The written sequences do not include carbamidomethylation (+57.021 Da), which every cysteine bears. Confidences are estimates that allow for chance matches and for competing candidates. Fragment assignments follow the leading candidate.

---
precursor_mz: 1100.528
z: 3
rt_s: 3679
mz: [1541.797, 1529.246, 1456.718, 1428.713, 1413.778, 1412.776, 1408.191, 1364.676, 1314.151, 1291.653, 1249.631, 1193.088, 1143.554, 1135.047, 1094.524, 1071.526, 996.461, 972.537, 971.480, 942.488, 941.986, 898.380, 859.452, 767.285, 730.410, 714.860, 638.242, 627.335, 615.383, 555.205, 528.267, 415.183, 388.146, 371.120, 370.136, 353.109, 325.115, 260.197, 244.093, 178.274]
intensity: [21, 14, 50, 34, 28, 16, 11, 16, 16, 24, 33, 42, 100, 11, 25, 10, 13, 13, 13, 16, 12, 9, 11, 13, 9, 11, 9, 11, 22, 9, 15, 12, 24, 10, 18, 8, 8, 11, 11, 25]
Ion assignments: b2+ (244.093), y2+ (260.197), b4-H2O+ (370.136), b4-NH3+ (371.120), b4+ (388.146), internal-PSTE (415.183), internal-PSTEL (528.267), b6-NH3+ (555.205), y5+ (615.383), internal-PSTELV (627.335), y11++ (714.860), y6+ (730.410), y7+ (859.452), b9-NH3+ (898.380), y15++ (941.986), y15++ M+1 (942.488), y8+ (972.537), b10-H2O+ (996.461), y18++ (1071.526), p-H2O+++ (1094.524), y20-NH3++ (1135.047), y20++ (1143.554), y21++ (1193.088), y22++ (1249.631), y10+ (1291.653), y23++ (1314.151), y24++ (1364.676), y25++ (1408.191), y11+ (1428.713), y26++ (1456.718), y12+ (1541.797)
Candidate sequences:
- QDGSPSTELVSGGSDNQVIHW(+3.99)EIEDNQLLK (very likely, 90%)
Molecular formula: C139H219N39O54
Theoretical neutral mass: 3298.5590 Da
Cleavages seen: 18 of 29
Neutral mass: 3298.562 Da

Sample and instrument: Enzyme used for proteolysis: trypsin. Run on Orbitrap Fusion Lumos.